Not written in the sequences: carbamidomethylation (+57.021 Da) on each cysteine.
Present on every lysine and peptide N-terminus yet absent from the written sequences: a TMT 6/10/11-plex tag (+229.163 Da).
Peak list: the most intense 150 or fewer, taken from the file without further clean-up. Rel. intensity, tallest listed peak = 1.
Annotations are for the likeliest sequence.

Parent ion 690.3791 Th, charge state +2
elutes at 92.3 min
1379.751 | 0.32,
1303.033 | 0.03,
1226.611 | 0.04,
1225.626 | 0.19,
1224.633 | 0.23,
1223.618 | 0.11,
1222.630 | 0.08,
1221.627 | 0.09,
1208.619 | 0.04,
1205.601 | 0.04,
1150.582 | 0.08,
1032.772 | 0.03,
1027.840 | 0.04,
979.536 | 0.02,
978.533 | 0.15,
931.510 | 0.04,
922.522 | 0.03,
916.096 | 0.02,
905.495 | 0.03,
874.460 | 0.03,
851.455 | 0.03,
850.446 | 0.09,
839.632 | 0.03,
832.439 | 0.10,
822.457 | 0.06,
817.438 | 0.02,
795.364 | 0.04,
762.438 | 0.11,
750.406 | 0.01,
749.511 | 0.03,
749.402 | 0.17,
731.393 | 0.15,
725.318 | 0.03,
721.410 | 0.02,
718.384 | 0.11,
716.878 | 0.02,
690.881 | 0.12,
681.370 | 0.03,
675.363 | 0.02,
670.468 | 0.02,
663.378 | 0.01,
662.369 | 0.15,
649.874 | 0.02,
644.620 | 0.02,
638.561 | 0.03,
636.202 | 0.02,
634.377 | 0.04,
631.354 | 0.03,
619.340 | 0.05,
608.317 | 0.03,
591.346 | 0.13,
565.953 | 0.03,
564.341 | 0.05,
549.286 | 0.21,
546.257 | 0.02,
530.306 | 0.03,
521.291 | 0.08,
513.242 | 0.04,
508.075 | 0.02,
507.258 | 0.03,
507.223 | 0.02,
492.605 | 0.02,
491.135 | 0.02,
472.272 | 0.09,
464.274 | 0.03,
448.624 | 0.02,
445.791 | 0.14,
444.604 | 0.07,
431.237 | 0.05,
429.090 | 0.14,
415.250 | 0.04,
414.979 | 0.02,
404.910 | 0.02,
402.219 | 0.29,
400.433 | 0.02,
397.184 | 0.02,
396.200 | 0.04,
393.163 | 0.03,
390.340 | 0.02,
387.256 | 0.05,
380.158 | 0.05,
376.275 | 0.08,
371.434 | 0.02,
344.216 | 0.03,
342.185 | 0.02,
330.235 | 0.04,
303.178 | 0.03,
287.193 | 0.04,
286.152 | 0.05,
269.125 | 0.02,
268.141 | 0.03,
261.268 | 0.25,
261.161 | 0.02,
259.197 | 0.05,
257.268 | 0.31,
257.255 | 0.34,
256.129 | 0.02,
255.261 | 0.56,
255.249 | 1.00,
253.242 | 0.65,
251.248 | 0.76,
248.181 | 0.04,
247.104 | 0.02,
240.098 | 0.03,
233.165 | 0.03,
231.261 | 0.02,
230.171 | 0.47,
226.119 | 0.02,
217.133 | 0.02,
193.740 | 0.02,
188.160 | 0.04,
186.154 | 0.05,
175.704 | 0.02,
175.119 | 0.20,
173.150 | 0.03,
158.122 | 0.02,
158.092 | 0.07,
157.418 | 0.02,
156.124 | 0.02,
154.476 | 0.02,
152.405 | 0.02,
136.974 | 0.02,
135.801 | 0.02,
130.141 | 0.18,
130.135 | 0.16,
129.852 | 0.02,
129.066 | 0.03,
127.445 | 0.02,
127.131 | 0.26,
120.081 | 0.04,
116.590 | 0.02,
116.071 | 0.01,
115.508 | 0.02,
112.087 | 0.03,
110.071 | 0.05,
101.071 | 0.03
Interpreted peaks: 175.12 (y1+), 303.18 (y2+), 431.24 (y3+), 530.31 (y4+), 631.35 (y5+), 718.38 (y6+), 978.53 (y8+), 287.19 (b1+), 402.22 (b2+), 549.29 (b3+), 662.37 (b4+), 749.40 (b5+), 850.45 (b6+), 158.09 (y1-NH3+), 286.15 (y2-NH3+), 731.39 (b5-H2O+), 832.44 (b6-H2O+), 931.51 (b7-H2O+), 259.20 (a1+), 521.29 (a3+), 634.38 (a4+), 721.41 (a5+), 822.46 (a6+), 681.37 (p-H2O++), 1379.75 (p+), 101.07 (Imm-Q), 112.09 (Imm-R-NH3), 120.08 (Imm-F), 230.17 (cleaved tag), 127.13 (reporter), 130.14 (reporter), 130.14 (reporter), 663.38 (b4+ M+1), 750.41 (b5+ M+1), 851.46 (b6+ M+1), 979.54 (y8+ M+1)
Peptide: GDFISTVQQR
Confidence: 0.99
Precursor error: +2.1 ppm; Bond coverage: 9 of 9; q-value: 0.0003

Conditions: Sample source (organism): Cyprinodon variegatus. Sample details: run type: fraction series; material: liver; sex: male; TMT mix: 5 ethinyl estradiol 100 ng/L pools and 5 solvent control (DMSO) pools; time: 7 days exposure. Digestion enzyme: trypsin. The instrument used was LTQ Orbitrap Elite.